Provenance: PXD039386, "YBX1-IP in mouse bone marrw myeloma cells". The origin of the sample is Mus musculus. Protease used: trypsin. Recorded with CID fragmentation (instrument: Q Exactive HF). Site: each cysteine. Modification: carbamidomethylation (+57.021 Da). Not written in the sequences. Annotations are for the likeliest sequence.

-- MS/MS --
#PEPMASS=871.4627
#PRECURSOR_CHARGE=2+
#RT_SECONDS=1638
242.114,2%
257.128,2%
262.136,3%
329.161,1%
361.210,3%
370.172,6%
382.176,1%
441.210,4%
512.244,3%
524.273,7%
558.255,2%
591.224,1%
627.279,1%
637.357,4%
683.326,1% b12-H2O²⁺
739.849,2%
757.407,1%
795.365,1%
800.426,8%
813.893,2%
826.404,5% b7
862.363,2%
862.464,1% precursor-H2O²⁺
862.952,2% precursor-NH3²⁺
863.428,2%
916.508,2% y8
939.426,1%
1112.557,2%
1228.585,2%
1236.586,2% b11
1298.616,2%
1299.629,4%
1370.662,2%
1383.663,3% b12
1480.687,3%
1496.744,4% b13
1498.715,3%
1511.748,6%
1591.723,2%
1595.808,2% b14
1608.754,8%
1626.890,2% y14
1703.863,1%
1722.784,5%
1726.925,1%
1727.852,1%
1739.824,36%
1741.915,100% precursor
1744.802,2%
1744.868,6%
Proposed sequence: DTNRPLEPPSEFIVK (90%)
Formula: C78H124N20O25
Calculated mass: 1740.9046 Da
Precursor mass error: +3.6 ppm
Matched intensity: 46%
Bonds covered: 6 of 14
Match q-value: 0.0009
Taxon: Mus musculus
Order not fixed by the main ion series: T2-E7, P8-E11